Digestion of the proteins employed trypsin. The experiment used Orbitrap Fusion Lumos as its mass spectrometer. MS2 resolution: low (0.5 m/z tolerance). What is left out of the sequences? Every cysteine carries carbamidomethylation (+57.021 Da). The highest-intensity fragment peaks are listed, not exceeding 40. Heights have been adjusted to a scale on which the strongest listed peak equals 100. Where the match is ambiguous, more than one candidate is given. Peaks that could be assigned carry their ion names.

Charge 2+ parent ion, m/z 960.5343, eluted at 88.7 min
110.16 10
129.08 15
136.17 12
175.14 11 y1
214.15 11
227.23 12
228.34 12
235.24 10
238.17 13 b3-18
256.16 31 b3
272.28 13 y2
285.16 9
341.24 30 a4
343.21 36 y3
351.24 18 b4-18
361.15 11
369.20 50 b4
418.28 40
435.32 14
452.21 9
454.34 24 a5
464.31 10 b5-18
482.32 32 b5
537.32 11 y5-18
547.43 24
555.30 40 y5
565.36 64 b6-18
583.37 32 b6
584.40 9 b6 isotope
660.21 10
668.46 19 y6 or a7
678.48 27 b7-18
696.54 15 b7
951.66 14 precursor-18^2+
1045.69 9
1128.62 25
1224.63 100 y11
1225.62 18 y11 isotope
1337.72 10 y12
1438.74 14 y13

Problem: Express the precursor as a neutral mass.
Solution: By the relation M = (m/z − 1.00728) × 2, M is 1919.054 Da.

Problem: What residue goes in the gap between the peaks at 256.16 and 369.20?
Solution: Measured gap 113.04 versus residue mass 113.08: a match to leucine or isoleucine (L/I).

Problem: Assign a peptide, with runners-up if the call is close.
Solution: PGTLITIPSQMLLPDAPR
Estimated probability: 99%

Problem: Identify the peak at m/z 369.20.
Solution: m/z 369.20, ion b4, the first 4 residues (PGTL), charge 1+.